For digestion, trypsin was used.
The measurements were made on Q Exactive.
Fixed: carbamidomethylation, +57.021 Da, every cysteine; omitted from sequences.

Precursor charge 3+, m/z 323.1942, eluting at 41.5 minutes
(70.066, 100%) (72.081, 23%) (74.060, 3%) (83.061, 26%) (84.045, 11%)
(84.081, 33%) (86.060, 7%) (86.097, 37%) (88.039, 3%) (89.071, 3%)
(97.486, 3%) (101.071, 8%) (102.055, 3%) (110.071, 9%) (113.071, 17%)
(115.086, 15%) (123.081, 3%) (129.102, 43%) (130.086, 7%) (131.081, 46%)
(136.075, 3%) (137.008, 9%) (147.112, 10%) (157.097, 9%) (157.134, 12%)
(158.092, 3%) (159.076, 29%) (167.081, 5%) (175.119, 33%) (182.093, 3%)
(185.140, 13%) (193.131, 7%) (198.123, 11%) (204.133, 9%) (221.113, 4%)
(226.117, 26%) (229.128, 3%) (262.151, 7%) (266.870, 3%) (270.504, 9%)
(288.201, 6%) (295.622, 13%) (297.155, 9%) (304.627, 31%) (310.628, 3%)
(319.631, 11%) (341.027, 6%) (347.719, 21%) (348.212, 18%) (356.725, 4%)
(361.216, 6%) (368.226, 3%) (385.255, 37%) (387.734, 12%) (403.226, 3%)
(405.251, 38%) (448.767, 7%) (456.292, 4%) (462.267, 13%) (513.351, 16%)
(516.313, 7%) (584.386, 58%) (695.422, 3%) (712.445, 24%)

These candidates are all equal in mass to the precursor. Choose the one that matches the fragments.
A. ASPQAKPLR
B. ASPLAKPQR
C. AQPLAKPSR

A, i.e. ASPQAKPLR.

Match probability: 0.99
Fragment ions: 70.07: immonium P, 584.39: y5+, 131.08: a2+, 405.25: y7++, 86.10: immonium L/I, 385.26: y3+, 84.08: immonium K-NH3, 175.12: y1+, 159.08: b2+, 226.12: int PQ, 712.45: y6+, 348.21: y6-NH3++, 513.35: y4+, 198.12: int PQ-CO, 84.05: immonium Q-NH3, 297.16: int PQA, 270.50: y7+++, 101.07: immonium Q, 448.77: y8++, 193.13: y3++, 288.20: y2+, 356.73: y6++, 695.42: y6-NH3+, 158.09: y1-NH3+, 368.23: y3-NH3+